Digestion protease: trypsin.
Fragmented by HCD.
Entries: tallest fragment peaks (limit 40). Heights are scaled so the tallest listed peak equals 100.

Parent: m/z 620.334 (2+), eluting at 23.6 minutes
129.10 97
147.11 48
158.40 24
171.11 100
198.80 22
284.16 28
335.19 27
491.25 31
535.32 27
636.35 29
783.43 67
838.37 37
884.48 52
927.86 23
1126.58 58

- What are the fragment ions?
  y1+ at 147.11; y3+ at 335.19; y5+ at 535.32; y6+ at 636.35; y7+ at 783.43; y8+ at 884.48; y11+ at 1126.58; b2+ at 171.11; y1-H2O+ at 129.10; y9-NH3++ at 491.25

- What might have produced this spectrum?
  LGANTFTTVSTK (confidence 99%)

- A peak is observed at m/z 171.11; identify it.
  m/z 171.11 is due to b2+, that is, the first 2 residues (LG), charge 1+.

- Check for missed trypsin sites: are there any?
  There are none.